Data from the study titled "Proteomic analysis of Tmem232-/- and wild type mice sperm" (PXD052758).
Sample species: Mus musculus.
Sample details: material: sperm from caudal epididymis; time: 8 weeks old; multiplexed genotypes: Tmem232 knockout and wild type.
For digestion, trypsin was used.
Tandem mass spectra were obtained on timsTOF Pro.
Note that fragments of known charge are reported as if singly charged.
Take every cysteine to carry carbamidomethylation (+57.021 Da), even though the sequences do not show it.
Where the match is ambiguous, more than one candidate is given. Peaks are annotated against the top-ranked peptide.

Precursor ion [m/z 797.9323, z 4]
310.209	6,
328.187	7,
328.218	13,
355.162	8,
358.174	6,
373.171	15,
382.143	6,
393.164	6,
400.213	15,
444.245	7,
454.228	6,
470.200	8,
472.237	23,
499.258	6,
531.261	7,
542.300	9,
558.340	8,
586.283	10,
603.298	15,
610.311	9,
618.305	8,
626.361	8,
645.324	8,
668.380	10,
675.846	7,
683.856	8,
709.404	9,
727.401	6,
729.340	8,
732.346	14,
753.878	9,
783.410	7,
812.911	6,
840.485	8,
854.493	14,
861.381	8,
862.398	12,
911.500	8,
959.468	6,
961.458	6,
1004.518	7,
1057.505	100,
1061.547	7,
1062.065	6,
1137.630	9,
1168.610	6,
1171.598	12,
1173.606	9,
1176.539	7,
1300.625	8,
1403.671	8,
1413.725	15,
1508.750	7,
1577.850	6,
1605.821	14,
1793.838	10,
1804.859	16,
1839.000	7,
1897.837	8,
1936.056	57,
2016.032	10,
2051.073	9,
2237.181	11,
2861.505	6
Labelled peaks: y14+++ = 542.300; y16+ +TI = 1839.000; y17+ +P = 1936.056; y18+ +D = 2051.073; y19++ +A = 1061.547; y26+ = 2861.505; b3+ +LLT = 328.218; b8+ = 854.493; y16-NH3++ = 911.500; b3-H2O+ = 310.209; b21-H2O++ = 1171.598; int. PTILFH = 709.404
Candidate: LLTLQDGLVNADPTILFHTCHSIAQVIAK
Est. probability: 0.90
Chemical formula: C143H234N38O42S | Precursor mass error: -2.0 ppm | Bond coverage: 7 of 28 | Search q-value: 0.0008 | From protein: Maestro heat-like repeat-containing protein family member 1 (Mroh1, E0CZ22) | Protein positions: 1015-1043 | Taxon: Mus musculus